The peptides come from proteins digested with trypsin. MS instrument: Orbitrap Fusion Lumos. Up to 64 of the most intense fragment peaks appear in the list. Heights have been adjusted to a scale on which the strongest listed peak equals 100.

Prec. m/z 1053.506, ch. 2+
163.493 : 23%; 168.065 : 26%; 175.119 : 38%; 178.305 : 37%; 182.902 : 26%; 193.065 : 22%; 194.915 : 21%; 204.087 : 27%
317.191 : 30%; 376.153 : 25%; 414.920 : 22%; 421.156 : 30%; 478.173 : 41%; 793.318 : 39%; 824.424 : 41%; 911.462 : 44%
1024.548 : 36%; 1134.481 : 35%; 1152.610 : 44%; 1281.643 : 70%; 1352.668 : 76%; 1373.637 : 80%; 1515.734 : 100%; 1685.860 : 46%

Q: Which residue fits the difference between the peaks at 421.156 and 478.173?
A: The separation is 57.017, consistent with glycine (G) at residue mass 57.021.

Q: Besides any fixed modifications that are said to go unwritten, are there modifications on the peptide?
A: Yes, the peptide has carbamidomethylation on C1.

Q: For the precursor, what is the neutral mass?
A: It comes to 2104.997 Da, via (m/z − 1.00728) × 2.

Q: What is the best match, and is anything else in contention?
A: C(cam)PYGLYAEQLSGTAFTATR
Confidence: 0.99

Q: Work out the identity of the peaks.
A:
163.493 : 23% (?); 168.065 : 26% (?); 175.119 : 38% (y1); 178.305 : 37% (?); 182.902 : 26% (?); 193.065 : 22% (?); 194.915 : 21% (?); 204.087 : 27% (?)
317.191 : 30% (?); 376.153 : 25% (?); 414.920 : 22% (?); 421.156 : 30% (b3); 478.173 : 41% (b4); 793.318 : 39% (?); 824.424 : 41% (y8); 911.462 : 44% (y9)
1024.548 : 36% (y10); 1134.481 : 35% (?); 1152.610 : 44% (y11); 1281.643 : 70% (y12); 1352.668 : 76% (y13); 1373.637 : 80% (?); 1515.734 : 100% (y14); 1685.860 : 46% (y16)